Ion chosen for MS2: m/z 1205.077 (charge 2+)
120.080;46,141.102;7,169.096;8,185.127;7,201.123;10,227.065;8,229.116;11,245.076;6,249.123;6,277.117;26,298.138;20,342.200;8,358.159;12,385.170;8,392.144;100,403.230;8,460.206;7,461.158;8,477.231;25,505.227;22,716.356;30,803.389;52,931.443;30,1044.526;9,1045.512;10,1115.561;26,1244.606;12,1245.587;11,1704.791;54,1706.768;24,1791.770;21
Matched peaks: 185.127 is y1 +R[+10.0083], 403.230 is y3 +AF, 716.356 is y6 +PSE, 803.389 is y7 +S, 931.443 is y8 +Q, 1044.526 is y9 +L, 1115.561 is y10 +A, 1244.606 is y11 +E, 1704.791 is y15, 277.117 is b2 +FE, 392.144 is b3 +D, 505.227 is b4 +L, 249.123 is a2, 477.231 is a4, 141.102 is internal PA-28, 169.096 is internal PA, 201.123 is internal LS, 227.065 is internal ED-18, 229.116 is internal DL, 245.076 is internal ED, 298.138 is internal PAE, 342.200 is internal DLL, 358.159 is internal EDL, 385.170 is internal SPAE, 120.080 is F immonium
Best hit: FEDLLSPAEYEALQSPSEAFR[+10.0083], probability 99%
Molecular formula: C102[13C]6H159N21[15N]4O37
Share of listed intensity explained: 87%
Protein match: DNA-directed RNA polymerase I subunit RPA49 (POLR1E, Q9GZS1)
Organism: Homo sapiens
Neutral mass: 2408.139 Da

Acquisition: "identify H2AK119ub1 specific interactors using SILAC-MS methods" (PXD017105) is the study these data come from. organism=Homo sapiens. Conditions of this sample: strain: HEK293T; material: nuclear extract pull-down; extract: mononucleosome pull-down, in-gel digest; bait: H2AK119ub1 mononucleosome and unmodified H2A mononucleosome mixed. The peptides come from proteins digested with trypsin. Setup: Q Exactive, HCD.